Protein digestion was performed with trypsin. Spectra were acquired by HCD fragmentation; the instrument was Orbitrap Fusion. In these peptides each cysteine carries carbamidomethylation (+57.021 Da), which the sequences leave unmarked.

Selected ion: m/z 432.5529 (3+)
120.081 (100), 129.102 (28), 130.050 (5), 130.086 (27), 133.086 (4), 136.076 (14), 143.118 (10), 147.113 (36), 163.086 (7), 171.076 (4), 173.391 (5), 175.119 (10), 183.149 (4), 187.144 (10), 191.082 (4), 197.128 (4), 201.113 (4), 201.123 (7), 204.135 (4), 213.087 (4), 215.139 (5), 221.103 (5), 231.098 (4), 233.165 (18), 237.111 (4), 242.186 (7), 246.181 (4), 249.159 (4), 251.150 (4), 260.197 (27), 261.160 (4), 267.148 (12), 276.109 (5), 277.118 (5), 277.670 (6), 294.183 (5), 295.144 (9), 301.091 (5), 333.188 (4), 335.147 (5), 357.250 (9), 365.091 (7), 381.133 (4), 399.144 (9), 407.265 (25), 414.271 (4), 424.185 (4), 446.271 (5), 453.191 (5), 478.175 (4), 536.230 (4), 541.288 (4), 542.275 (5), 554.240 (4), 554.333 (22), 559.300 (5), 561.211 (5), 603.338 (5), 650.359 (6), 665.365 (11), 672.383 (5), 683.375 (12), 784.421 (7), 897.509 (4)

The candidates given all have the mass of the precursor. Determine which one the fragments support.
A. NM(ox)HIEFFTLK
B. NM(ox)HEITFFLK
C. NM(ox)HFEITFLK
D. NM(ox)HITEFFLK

NM(ox)HITEFFLK, labeled D. The b and y ions that match come to 5 for A, 8 for B, 6 for C and 10 for D.

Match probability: 0.99
Matched peaks:
147.113,y1
260.197,y2
407.265,y3
204.135,y3++
554.333,y4
277.670,y4++
683.375,y5
784.421,y6
897.509,y7
399.144,b3
129.102,y1-H2O
130.086,y1-NH3
242.186,y2-H2O
665.365,y5-H2O
333.188,y5-H2O++
335.147,b3-CH4SO
381.133,b3-H2O
187.144,IT-CO internal
197.128,IT-H2O internal
213.087,TE-H2O internal
215.139,IT internal
231.098,TE internal
233.165,FL-CO internal
251.150,HI internal
261.160,FL internal
267.148,FF-CO internal
277.118,EF internal
295.144,FF internal
424.185,EFF internal
120.081,immonium F